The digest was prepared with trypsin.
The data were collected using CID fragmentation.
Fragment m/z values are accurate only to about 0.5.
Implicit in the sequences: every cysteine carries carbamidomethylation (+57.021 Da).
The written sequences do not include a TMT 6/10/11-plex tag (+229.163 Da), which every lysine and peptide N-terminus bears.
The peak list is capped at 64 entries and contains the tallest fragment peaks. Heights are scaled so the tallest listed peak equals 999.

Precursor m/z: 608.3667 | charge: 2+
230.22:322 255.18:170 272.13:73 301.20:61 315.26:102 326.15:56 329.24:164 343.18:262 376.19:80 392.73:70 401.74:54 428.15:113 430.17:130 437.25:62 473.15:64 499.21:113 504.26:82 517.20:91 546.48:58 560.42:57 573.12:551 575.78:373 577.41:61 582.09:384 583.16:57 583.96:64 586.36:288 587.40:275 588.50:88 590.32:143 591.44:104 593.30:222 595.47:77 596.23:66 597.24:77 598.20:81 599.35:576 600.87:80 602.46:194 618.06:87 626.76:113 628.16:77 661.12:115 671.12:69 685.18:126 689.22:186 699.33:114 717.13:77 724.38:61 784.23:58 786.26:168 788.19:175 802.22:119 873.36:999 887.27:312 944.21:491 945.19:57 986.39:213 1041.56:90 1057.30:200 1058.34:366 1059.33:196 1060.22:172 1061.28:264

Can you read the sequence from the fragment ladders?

The neutral mass calculated from the precursor m/z 608.3667 and charge 2+ is 1214.719 Da.

For the y series, read from the C-terminus and start from water plus a proton (19.018):
y2 272.13: +253.11 = a gap (could be P + R, in either order)
y? 628.16: +356.03 = an unresolved gap
y? 699.33: +71.17 = A
y? 786.26: +86.93 = S
y? 873.36: +87.10 = S
Between the last y ion and the whole peptide (MH+): 342.37 = L/I with the terminal +229.16

Starting from a proton (1.007), the b series reads from the N-terminus:
b2 430.17: +429.16 = a gap (could be A + E, or L/I + S, or T + V, after taking off the terminal +229.16, in either order)
b3 517.20: +87.03 = S
b5 689.22: +172.02 = a gap (could be A + T, or D + G, in either order)
b6 802.22: +113.00 = L/I
b? 1041.56: +239.34 = an unresolved gap
Delta (MH+ - H2O - last b): 156.16 = R

b 689.22 plus y 628.16 differs from the neutral mass plus two protons by 100.65 = T
b 802.22 plus y 272.13 differs from the neutral mass plus two protons by 142.38 = possibly A + A
b 1041.56 plus y 272.13 differs from the neutral mass plus two protons by 96.96 = P

Reading, N- to C-terminus: LSSATL(142.38 Da)PR (unresolved stretches are given as masses). L stands for leucine or isoleucine, which have the same mass.

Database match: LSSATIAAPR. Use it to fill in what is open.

AA accounts for the 142.38 gap (calc. 142.074).
Calculated mass 1214.719 Da; observed 1214.719 Da.

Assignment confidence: very strong, 99%
Fragment ions: 873.36 is y9; 599.35 is precursor-H2O²⁺; 343.18 is b1 or y3; 689.22 is b5; 786.26 is y8; 430.17 is b2; 802.22 is b6; 699.33 is y7; 499.21 is b3-H2O; 517.20 is b3; 1041.56 is b9; 628.16 is y6; 272.13 is y2; 671.12 is b5-H2O; 437.25 is y9²⁺; 784.23 is b6-H2O; 326.15 is y3-NH3